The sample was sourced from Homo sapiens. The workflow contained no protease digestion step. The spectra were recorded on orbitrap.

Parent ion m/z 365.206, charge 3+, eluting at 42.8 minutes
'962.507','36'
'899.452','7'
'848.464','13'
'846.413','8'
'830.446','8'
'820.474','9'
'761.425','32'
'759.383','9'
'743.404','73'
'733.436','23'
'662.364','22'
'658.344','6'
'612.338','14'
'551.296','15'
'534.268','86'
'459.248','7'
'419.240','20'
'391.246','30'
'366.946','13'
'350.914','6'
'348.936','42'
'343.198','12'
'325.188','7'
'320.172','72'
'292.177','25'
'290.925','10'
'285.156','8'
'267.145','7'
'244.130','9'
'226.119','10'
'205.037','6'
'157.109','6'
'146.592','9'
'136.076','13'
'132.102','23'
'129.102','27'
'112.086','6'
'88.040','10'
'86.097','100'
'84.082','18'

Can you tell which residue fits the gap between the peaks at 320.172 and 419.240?
The separation is 99.068, consistent with valine (V) at residue mass 99.068.

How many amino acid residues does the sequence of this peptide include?
The peptide has 9 residues.

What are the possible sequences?
RYVDKVSNL
Assignment confidence: 99%
Other candidates: none close

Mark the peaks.
132.102 = y1, 320.172 = b2, 419.240 = b3, 534.268 = b4, 662.364 = b5, 761.425 = b6, 848.464 = b7, 962.507 = b8, 658.344 = y6-NH3, 830.446 = b7-H2O, 292.177 = a2, 391.246 = a3, 733.436 = a6, 820.474 = a7, 244.130 = internal DK, 343.198 = internal VDK, 84.082 = immonium K-NH3, 86.097 = immonium L/I, 88.040 = immonium D, 112.086 = immonium R-NH3, 136.076 = immonium Y